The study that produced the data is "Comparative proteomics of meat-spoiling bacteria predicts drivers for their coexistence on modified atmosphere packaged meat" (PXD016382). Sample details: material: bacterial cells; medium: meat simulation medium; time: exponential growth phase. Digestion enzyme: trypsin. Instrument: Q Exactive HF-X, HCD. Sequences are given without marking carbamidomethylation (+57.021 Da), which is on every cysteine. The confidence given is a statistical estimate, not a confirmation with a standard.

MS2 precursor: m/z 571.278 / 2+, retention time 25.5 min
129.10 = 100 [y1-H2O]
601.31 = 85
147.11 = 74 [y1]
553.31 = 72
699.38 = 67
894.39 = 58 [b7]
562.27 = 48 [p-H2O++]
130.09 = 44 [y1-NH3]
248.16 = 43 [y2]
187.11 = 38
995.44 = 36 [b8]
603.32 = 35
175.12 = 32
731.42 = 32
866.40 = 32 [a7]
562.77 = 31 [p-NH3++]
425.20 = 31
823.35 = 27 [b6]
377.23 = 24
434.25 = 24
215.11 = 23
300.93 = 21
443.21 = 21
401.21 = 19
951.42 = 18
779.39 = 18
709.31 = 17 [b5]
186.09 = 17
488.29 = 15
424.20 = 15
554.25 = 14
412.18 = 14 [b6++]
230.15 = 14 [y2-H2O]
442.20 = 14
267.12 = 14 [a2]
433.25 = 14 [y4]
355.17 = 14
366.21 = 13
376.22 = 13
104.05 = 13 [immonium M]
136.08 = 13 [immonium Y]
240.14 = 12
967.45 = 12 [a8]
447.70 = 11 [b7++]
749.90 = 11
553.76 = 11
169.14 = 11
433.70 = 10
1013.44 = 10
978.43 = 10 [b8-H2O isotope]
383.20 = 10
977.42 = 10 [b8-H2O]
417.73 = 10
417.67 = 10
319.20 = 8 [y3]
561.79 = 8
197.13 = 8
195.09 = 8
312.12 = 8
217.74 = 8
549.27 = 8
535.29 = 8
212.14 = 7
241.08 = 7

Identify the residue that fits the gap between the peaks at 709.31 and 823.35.
The residue matching the gap of 114.04 is asparagine (N), residue mass 114.04.

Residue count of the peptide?
Its length is 9 residues.

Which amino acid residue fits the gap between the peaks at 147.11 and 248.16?
gap=101.05; residue=threonine (T); residue mass=101.05

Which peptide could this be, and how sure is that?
{"MYREENATK": 0.99}

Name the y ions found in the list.
y1, y2, y3 and y4.

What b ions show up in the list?
b5, b6, b7 and b8.